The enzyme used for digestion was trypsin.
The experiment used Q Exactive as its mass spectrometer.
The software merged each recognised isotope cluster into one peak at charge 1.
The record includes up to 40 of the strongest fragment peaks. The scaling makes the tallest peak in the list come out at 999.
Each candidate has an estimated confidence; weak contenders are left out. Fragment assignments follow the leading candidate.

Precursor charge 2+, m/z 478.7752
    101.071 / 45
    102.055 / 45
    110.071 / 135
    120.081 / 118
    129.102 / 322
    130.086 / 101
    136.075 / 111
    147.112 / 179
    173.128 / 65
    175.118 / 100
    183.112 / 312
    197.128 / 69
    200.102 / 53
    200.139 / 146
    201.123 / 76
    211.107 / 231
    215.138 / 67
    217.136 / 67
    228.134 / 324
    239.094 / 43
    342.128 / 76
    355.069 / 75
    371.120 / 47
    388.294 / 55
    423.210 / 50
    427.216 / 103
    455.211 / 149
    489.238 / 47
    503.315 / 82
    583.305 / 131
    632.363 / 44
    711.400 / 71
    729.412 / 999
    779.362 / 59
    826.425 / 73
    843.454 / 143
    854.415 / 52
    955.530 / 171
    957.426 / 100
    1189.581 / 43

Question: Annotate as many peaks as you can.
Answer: y(1) at 147.112, y(3) at 388.294, y(4) at 503.315, y(5) at 632.363, y(6) at 729.412, y(7) at 843.454, b(2) at 228.134, y(1)-H2O at 129.102, y(1)-NH3 at 130.086, y(6)-H2O at 711.400, y(7)-NH3 at 826.425, b(2)-NH3 at 211.107, a(2) at 200.139, int PED at 342.128, int PEDI at 455.211, int PEDIK at 583.305, immonium E at 102.055

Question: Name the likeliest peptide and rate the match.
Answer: LNPEDIKK
Estimated probability: 99%

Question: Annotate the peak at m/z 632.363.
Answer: The ion y(5) gives the peak at m/z 632.363; it corresponds to the last 5 residues (EDIKK), charge 1+.

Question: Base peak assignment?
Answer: It is y(6) at m/z 729.412: the last 6 residues (PEDIKK), charge 1+.

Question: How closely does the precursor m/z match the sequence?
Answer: Theory gives m/z 478.7742; the error is then +2.1 ppm.